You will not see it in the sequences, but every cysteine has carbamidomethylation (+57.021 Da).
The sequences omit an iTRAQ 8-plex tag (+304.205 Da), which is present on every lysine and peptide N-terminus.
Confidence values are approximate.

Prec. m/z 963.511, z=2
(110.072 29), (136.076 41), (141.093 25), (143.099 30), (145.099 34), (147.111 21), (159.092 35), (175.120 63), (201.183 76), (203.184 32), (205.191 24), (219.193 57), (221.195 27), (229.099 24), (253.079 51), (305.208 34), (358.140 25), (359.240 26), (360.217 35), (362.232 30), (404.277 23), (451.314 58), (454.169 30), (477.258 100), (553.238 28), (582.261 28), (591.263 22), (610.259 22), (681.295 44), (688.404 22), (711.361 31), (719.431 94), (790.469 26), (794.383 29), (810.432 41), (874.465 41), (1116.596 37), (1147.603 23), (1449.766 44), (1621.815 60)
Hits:
1. GDSFVLEGELSEAIR | 0.99
PTMs: only the fixed ones | Chemical formula: C77[13C]7H136N21[15N]O29 | Calculated monoisotopic mass: 1925.0049 Da | Share of listed intensity explained: 29% | Cleavages seen: 8 of 14 | Protein: Sulfatase-modifying factor 1 (C7M84_014608, A0A3R7PDC0) | Position in protein: 152-166 | Observed mass: 1925.007 Da | Specificity: one end was not made by the enzyme | Stretches of unproven order: S3-F4, L6-E7, G8-E9, L10-E12, A13-I14
Labelled peaks:
(110.072 29) "n/a", (136.076 41) "n/a", (141.093 25) "n/a", (143.099 30) "n/a", (145.099 34) "n/a", (147.111 21) "n/a", (159.092 35) "n/a", (175.120 63) "y1", (201.183 76) "n/a", (203.184 32) "n/a", (205.191 24) "n/a", (219.193 57) "n/a", (221.195 27) "n/a", (229.099 24) "n/a", (253.079 51) "n/a", (305.208 34) "n/a", (358.140 25) "n/a", (359.240 26) "y3", (360.217 35) "n/a", (362.232 30) "b1", (404.277 23) "n/a", (451.314 58) "n/a", (454.169 30) "n/a", (477.258 100) "b2", (553.238 28) "n/a", (582.261 28) "n/a", (591.263 22) "n/a", (610.259 22) "n/a", (681.295 44) "n/a", (688.404 22) "y6", (711.361 31) "b4", (719.431 94) "n/a", (790.469 26) "n/a", (794.383 29) "n/a", (810.432 41) "b5", (874.465 41) "y8", (1116.596 37) "y10", (1147.603 23) "n/a", (1449.766 44) "y13", (1621.815 60) "n/a"

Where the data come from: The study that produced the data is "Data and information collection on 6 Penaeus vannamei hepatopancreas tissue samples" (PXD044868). This one is from Penaeus vannamei. Sample details: material: hepatopancreas; treatment: white spot syndrome virus infection; time: 12 h post infection. The proteins had been digested by trypsin. Measurements were performed with Q Exactive HF as the instrument.